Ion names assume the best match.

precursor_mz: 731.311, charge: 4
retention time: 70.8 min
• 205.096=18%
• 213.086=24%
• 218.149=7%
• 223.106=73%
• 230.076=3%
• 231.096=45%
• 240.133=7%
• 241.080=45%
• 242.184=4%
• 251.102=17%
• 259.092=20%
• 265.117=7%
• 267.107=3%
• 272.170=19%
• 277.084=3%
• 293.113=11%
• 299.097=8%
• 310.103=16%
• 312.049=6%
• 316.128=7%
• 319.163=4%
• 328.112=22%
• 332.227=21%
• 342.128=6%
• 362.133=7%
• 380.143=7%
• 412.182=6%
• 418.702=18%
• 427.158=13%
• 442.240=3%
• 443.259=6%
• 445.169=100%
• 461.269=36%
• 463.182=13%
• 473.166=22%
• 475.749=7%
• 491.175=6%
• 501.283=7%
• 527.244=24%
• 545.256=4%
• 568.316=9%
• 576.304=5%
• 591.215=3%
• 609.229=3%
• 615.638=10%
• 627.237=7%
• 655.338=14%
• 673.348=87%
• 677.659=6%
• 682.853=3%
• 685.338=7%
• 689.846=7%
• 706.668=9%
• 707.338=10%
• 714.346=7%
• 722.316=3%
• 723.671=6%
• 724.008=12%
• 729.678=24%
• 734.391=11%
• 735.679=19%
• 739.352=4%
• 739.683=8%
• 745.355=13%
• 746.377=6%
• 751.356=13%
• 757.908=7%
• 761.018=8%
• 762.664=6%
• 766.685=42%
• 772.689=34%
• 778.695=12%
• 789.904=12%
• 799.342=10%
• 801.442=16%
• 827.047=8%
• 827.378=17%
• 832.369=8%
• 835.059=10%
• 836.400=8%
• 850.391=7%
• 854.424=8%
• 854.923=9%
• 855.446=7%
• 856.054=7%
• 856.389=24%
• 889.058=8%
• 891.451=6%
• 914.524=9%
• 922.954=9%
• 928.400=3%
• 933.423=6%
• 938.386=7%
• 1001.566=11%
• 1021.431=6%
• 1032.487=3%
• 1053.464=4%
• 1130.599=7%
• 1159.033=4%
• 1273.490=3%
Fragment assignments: 332.227: y3, 461.269: y4, 576.304: y5, 673.348: y6, 801.442: y7, 914.524: y8, 1001.566: y9, 501.283: y9^2, 1130.599: y10, 689.846: y12^2, 789.904: y14^2, 854.424: y15^2, 922.954: y16^2, 615.638: y16^3, 677.659: y18^3, 706.668: y19^3, 259.092: b2, 443.259: y4-H2O, 655.338: y6-H2O, 757.908: y14-CH4SO^2, 241.080: b2-H2O, 328.112: b3-H2O, 491.175: b4-H2O, 231.096: a2, 342.128: PDE internal, 362.133: ESY-H2O internal, 380.143: ESY internal, 527.244: PDEGK internal, 854.923: y15^2 13C
Likeliest peptide: EESYES(+79.97)SGEHESLTM(+15.99)ESLKPDEGKK (confidence 45%); else EESYESS(+79.97)GEHESLTM(+15.99)ESLKPDEGKK (confidence 25%); else EES(+79.97)YESSGEHESLTM(+15.99)ESLKPDEGKK (confidence 25%)
Same sequence; the site is what is uncertain.

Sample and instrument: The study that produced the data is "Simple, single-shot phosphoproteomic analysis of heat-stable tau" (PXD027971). The study's record names Macaca mulatta and Rattus norvegicus. The study develops an antibody-free, single-shot LC-MS/MS method to profile phosphorylation across the whole heat-stable tau protein, first in young versus aged rat frontal cortex and then in rhesus macaque prefrontal cortex. Macaques of different ages, young (<18 years) and aged (>18 years), including an aged animal with known low tau phosphorylation, were analysed. Each sample was run as total lysate and after TiO2 phosphopeptide enrichment, using either DTT or TCEP reduction. The proteins underwent trypsin digestion. MS instrument: Q Exactive.